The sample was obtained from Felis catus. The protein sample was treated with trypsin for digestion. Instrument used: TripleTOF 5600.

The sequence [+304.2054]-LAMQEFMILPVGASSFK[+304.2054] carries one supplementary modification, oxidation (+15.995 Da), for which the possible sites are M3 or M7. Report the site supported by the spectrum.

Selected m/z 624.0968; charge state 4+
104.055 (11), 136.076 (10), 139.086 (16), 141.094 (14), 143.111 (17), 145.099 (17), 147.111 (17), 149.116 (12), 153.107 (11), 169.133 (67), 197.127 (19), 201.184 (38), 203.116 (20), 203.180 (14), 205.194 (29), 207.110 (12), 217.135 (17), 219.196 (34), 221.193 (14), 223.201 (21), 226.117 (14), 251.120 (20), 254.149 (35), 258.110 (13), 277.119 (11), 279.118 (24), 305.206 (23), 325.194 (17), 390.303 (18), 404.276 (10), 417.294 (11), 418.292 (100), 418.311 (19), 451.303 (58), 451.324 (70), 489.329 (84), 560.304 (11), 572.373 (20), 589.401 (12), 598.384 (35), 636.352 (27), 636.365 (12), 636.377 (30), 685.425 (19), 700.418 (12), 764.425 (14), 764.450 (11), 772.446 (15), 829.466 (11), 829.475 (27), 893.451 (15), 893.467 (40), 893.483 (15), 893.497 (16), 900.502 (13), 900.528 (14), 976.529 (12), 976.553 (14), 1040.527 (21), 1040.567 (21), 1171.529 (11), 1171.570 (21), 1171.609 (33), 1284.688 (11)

b4 at 764.425, b5 at 893.467 and b6 at 1040.527 can be explained by M3 but not by M7. The site is M3, that is, [+304.2054]-LAM[+15.9949]QEFMILPVGASSFK[+304.2054].

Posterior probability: 0.99
Explained peaks: M immonium 104.055, int(PVG) 254.149, a1 390.303, b1 418.292, y1 451.324, b2 489.329, y2 598.384, b3 636.365, y3 685.425, b4 764.425, y4 772.446, b5-64 829.466, b5 893.467, y6 900.502, b6-64 976.529, b6 1040.527, b7 1171.570